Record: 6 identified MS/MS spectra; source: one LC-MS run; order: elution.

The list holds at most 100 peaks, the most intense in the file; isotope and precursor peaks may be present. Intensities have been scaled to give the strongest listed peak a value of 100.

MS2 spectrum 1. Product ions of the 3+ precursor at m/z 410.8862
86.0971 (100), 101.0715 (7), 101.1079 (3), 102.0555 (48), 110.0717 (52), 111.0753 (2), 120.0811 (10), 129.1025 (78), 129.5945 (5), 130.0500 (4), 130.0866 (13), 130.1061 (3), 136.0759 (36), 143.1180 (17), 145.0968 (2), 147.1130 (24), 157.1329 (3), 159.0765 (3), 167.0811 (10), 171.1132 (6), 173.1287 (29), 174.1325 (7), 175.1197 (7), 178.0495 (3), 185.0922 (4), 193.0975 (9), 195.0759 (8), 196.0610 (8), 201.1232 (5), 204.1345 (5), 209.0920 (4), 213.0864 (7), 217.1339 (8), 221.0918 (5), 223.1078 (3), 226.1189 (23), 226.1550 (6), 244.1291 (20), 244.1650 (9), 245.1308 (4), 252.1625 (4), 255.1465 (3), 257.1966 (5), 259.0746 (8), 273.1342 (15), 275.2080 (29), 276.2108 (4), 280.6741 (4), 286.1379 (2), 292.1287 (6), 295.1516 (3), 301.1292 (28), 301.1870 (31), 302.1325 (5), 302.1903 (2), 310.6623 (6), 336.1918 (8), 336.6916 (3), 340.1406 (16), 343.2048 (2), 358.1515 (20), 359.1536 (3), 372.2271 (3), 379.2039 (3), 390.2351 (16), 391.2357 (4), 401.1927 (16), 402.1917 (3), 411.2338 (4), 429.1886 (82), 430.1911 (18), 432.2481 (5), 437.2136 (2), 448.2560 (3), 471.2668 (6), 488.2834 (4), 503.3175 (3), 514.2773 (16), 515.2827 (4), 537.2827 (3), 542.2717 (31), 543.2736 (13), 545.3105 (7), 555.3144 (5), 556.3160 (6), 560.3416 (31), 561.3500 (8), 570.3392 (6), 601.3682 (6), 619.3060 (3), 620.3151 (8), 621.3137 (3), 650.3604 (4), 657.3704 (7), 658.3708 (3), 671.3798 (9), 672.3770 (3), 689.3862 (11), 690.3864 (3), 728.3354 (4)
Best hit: HYGALQ[Deamidated]GLDKK
Probability correct: 99%
Formula: C55H87N15O17
Error: -3.0 ppm
Explained intensity: 69%
Bonds covered: 9 of 10
Fragment ions: 86.0971 -> Imm-L/I, 429.1886 -> b4, 129.1025 -> y1-H2O, 110.0717 -> Imm-H, 136.0759 -> Imm-Y, 542.2717 -> b5, 560.3416 -> y5, 275.2080 -> y2, 301.1292 -> b2, 147.1130 -> y1, 244.1291 -> internal DK, 358.1515 -> b3, 430.1911 -> b4 M+1, 143.1180 -> internal GL-CO, 390.2351 -> y3, 401.1927 -> a4, 514.2773 -> a5, 340.1406 -> b3-H2O, 273.1342 -> a2, 130.0866 -> y1-NH3, 543.2736 -> b5 M+1, 689.3862 -> y6, 193.0975 -> internal YG-CO, 671.3798 -> y6-H2O, 561.3500 -> y5 M+1, 336.1918 -> y6-H2O++, 292.1287 -> internal YGA, 171.1132 -> internal GL, 221.0918 -> internal YG, 257.1966 -> y2-H2O, 129.5945 -> y2-NH3++, 302.1325 -> b2 M+1, 728.3354 -> b7, 391.2357 -> y3 M+1, 515.2827 -> a5 M+1, 280.6741 -> y5++, 252.1625 -> y4++, 276.2108 -> y2 M+1, 245.1308 -> internal DK M+1, 359.1536 -> b3 M+1, 503.3175 -> y4, 672.3770 -> y6-H2O M+1, 690.3864 -> y6 M+1, 101.1079 -> Imm-K, 336.6916 -> y6-H2O++ M+1, 372.2271 -> y3-H2O, 286.1379 -> internal GLD, 111.0753 -> Imm-H M+1

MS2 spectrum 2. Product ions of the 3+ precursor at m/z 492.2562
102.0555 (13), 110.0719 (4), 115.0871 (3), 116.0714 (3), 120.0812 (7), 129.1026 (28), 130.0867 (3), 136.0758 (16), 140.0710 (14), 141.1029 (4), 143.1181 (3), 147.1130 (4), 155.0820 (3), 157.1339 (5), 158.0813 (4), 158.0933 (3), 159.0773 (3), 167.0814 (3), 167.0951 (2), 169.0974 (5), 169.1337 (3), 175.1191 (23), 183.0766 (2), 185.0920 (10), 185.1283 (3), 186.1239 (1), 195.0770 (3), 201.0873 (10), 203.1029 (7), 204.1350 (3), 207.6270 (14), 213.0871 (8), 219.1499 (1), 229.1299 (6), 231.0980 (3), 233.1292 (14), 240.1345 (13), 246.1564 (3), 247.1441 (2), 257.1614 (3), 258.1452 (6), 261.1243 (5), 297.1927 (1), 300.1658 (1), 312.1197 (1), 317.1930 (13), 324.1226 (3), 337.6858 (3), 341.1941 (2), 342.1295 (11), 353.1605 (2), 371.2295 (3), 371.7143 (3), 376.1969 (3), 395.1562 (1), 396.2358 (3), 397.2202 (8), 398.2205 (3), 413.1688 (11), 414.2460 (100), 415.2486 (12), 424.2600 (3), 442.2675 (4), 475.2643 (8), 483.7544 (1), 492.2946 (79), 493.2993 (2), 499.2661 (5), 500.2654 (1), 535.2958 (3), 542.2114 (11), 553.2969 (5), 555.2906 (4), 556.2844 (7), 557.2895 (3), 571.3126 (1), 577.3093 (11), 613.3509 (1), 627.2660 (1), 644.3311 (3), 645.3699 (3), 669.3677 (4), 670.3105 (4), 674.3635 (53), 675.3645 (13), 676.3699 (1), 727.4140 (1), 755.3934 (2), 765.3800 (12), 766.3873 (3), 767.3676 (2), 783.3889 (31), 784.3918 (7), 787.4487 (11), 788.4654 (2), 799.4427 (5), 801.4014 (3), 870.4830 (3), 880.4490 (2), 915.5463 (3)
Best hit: ETEAEKLPYPAAR
Probability correct: 99%
Formula: C65H103N17O22
Error: +0.3 ppm
Explained intensity: 61%
Bonds covered: 9 of 12
Termini: one end was not made by the enzyme
Fragment ions: 414.2460 -> y4, 674.3635 -> y6, 783.3889 -> b7-H2O, 175.1191 -> y1, 136.0758 -> Imm-Y, 207.6270 -> y4++, 233.1292 -> internal PY-CO, 317.1930 -> y3, 102.0555 -> a1, 675.3645 -> y6 M+1, 240.1345 -> internal PAA, 415.2486 -> y4 M+1, 542.2114 -> b5-H2O, 342.1295 -> b3-H2O, 413.1688 -> b4-H2O, 787.4487 -> y7, 577.3093 -> y5, 201.0873 -> internal EA, 397.2202 -> y4-NH3, 213.0871 -> b2-H2O, 203.1029 -> a2, 784.3918 -> b7-H2O M+1, 229.1299 -> y2-NH3, 258.1452 -> internal EK, 169.0974 -> internal PA, 261.1243 -> internal PY, 442.2675 -> internal AEKL, 670.3105 -> b6-H2O, 141.1029 -> internal PA-CO, 337.6858 -> y6++, 231.0980 -> b2, 398.2205 -> y4-NH3 M+1, 371.2295 -> internal EKL, 246.1564 -> y2, 158.0933 -> y1-NH3, 801.4014 -> b7, 396.2358 -> y4-H2O, 915.5463 -> y8, 880.4490 -> b8-H2O, 183.0766 -> internal EA-H2O, 300.1658 -> y3-NH3, 676.3699 -> y6 M+2

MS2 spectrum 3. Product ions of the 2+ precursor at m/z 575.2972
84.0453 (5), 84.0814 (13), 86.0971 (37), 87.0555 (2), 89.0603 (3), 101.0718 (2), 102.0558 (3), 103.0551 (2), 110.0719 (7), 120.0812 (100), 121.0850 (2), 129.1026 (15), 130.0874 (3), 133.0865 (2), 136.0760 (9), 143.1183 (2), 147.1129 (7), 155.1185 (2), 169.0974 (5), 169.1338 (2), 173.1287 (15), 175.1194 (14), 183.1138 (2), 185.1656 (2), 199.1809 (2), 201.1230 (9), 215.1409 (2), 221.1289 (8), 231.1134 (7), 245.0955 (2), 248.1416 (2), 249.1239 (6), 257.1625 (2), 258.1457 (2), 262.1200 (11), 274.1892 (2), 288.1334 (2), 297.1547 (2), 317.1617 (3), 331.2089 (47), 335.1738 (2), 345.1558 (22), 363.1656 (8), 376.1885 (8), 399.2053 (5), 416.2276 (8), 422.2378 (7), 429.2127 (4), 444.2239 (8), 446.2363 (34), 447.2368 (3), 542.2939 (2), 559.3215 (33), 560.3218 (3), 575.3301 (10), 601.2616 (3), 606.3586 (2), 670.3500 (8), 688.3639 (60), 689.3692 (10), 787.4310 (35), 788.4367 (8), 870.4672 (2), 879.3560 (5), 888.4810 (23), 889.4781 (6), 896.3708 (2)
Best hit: GGFTVELN[Deamidated]GVR
Probability correct: 99%
Formula: C50H80N14O17
Error: -2.4 ppm
Explained intensity: 79%
Bonds covered: 8 of 10
Fragment ions: 120.0812 -> Imm-F, 688.3639 -> y6, 331.2089 -> y3, 86.0971 -> Imm-L/I, 787.4310 -> y7, 446.2363 -> y4, 559.3215 -> y5, 888.4810 -> y8, 345.1558 -> b4-H2O, 173.1287 -> internal TV-CO, 175.1194 -> y1, 262.1200 -> b3, 689.3692 -> y6 M+1, 201.1230 -> internal TV, 363.1656 -> b4, 788.4367 -> y7 M+1, 670.3500 -> y6-H2O, 444.2239 -> b5-H2O, 221.1289 -> internal FT-CO, 231.1134 -> internal FT-H2O, 249.1239 -> internal FT, 889.4781 -> y8 M+1, 84.0453 -> Imm-E-H2O, 429.2127 -> y4-NH3, 447.2368 -> y4 M+1, 560.3218 -> y5 M+1, 102.0558 -> Imm-E, 121.0850 -> Imm-F M+1, 257.1625 -> y2-NH3, 335.1738 -> a4, 542.2939 -> y5-NH3, 183.1138 -> internal TV-H2O, 870.4672 -> y8-H2O, 274.1892 -> y2, 87.0555 -> a2

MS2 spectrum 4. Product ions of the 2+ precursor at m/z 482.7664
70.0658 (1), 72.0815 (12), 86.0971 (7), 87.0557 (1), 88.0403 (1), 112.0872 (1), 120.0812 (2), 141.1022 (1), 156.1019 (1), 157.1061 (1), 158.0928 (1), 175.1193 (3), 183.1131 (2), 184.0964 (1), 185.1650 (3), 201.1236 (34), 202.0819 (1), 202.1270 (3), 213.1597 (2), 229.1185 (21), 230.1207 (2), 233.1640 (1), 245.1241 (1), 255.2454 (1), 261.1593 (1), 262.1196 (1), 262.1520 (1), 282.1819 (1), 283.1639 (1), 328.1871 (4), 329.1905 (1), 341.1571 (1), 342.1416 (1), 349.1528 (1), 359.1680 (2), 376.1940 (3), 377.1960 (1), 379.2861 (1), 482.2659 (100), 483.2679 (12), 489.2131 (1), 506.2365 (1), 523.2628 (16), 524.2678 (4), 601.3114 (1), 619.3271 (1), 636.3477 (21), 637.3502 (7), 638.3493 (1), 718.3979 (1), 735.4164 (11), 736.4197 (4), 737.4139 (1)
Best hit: DLVLFNSR as its M+1 isotope
Probability correct: 99%
Formula: C43H70N12O13
Explained intensity: 93%
Bonds covered: 6 of 7
Fragment ions: 482.2659 -> precursor++, 201.1236 -> a2, 229.1185 -> b2, 636.3477 -> y5, 523.2628 -> y4, 72.0815 -> Imm-V, 735.4164 -> y6, 637.3502 -> y5 M+1, 86.0971 -> Imm-L/I, 736.4197 -> y6 M+1, 328.1871 -> b3, 524.2678 -> y4 M+1, 185.1650 -> internal LV-CO, 376.1940 -> y3, 175.1193 -> y1, 202.1270 -> a2 M+1, 359.1680 -> y3-NH3, 120.0812 -> Imm-F, 213.1597 -> internal LV, 230.1207 -> b2 M+1, 245.1241 -> y2-NH3, 506.2365 -> y4-NH3, 233.1640 -> internal LF-CO, 261.1593 -> internal LF, 262.1520 -> y2, 158.0928 -> y1-NH3, 619.3271 -> y5-NH3, 112.0872 -> Imm-R-NH3, 638.3493 -> y5 M+2, 88.0403 -> a1, 377.1960 -> y3 M+1, 262.1196 -> internal FN, 202.0819 -> internal NS, 349.1528 -> internal FNS, 329.1905 -> b3 M+1, 87.0557 -> Imm-N

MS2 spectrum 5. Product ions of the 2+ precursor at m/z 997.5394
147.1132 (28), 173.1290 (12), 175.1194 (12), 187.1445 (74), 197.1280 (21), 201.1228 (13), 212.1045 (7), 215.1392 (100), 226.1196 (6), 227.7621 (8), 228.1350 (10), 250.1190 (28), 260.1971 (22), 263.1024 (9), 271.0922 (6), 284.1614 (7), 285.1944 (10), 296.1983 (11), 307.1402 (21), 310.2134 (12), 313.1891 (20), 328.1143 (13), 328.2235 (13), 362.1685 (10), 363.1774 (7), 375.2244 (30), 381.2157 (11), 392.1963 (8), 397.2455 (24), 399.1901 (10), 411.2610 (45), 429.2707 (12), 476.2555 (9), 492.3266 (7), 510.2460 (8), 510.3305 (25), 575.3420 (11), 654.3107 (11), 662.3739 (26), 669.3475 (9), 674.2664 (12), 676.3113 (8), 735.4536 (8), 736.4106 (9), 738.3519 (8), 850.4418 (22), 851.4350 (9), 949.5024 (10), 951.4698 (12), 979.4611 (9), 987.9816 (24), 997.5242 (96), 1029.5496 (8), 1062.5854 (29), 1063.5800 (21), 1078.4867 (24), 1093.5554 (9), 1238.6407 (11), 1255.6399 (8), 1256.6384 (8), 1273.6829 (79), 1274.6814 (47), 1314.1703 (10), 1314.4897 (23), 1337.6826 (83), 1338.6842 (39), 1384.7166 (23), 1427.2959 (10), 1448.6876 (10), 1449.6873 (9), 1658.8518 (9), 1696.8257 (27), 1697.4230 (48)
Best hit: TLLTVQPFGNM[Oxidation]ISTVDLK as its M+1 isotope
Probability correct: 99%
Formula: C89H149N21O28S
Explained intensity: 49%
Bonds covered: 10 of 17
Fragment ions: 215.1392 -> b2, 1337.6826 -> y12, 1273.6829 -> y12-CH4SO, 187.1445 -> a2, 1274.6814 -> y12-CH4SO M+1, 411.2610 -> b4-H2O, 1338.6842 -> y12 M+1, 375.2244 -> y3, 147.1132 -> y1, 662.3739 -> y6, 510.3305 -> b5-H2O, 260.1971 -> y2, 197.1280 -> b2-H2O, 201.1228 -> internal TV, 328.2235 -> b3, 429.2707 -> b4, 173.1290 -> internal TV-CO, 310.2134 -> b3-H2O, 575.3420 -> y5, 228.1350 -> internal VQ, 1093.5554 -> y10, 669.3475 -> y12++, 676.3113 -> internal PFGNM[Oxidation]I, 226.1196 -> internal QP

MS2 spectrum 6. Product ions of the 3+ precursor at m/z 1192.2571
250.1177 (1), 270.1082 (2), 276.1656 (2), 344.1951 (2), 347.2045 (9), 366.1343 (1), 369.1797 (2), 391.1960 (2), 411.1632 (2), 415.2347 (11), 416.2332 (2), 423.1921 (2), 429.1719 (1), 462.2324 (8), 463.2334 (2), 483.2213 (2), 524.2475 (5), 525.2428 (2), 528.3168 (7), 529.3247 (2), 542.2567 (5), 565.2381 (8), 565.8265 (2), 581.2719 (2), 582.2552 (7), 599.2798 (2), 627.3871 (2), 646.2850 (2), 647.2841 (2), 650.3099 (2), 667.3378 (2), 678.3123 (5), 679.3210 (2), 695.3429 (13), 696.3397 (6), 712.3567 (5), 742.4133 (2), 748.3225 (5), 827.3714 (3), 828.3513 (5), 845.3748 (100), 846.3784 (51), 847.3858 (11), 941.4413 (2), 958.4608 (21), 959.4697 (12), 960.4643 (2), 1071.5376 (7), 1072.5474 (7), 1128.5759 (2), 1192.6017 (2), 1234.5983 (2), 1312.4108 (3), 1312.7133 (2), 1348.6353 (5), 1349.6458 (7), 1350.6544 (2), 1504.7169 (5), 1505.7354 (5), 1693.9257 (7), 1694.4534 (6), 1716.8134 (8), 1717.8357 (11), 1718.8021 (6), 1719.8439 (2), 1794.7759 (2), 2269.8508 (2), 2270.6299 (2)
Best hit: EANNLGIPVFAIVDTNSTPDGVNYIIPGNDDATR as its M+2 isotope
Probability correct: 85%
Formula: C155H242N42O55
Explained intensity: 80%
Bonds covered: 15 of 33
Fragment ions: 845.3748 -> y8, 846.3784 -> y8 M+1, 958.4608 -> y9, 695.3429 -> b7-NH3, 959.4697 -> y9 M+1, 415.2347 -> internal PVFA, 847.3858 -> y8 M+2, 347.2045 -> y3, 462.2324 -> y4, 1716.8134 -> y16, 1071.5376 -> y10, 1072.5474 -> y10 M+1, 1349.6458 -> y12 M+1, 582.2552 -> b6-NH3, 528.3168 -> internal PVFAI, 696.3397 -> b7-NH3 M+1, 712.3567 -> b7, 1504.7169 -> y14, 828.3513 -> y8-NH3, 748.3225 -> y7, 524.2475 -> b5-H2O, 542.2567 -> b5, 1348.6353 -> y12, 827.3714 -> y8-H2O, 483.2213 -> internal PDGVN, 627.3871 -> internal PVFAIV, 423.1921 -> y8++, 344.1951 -> internal PVF, 391.1960 -> internal NYI, 270.1082 -> internal PDG, 529.3247 -> internal PVFAI M+1, 1234.5983 -> y11, 581.2719 -> b6-H2O, 1350.6544 -> y12 M+2, 941.4413 -> y9-NH3, 647.2841 -> internal PDGVNY M+1, 646.2850 -> internal PDGVNY, 599.2798 -> b6, 276.1656 -> y2, 411.1632 -> b4-H2O, 463.2334 -> y4 M+1, 429.1719 -> b4

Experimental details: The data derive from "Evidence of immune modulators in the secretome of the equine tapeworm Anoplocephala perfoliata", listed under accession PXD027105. Adult equine tapeworms were maintained in vitro and their secretome was fractionated by size exclusion chromatography into extracellular vesicles (EVs) and EV-depleted excretory-secretory products (ESP). Proteomics profiled whole EVs, trypsin-shaved EV surface proteins and EV-depleted ESP to identify putative immune modulators, searched against a new de novo transcriptome. The sample: organism: Anoplocephala perfoliata; material: excretory-secretory products (culture supernatant of adult worms); medium: supplemented DMEM; time: 5 h in vitro maintenance. The sample was digested using trypsin. Acquired on Q Exactive HF.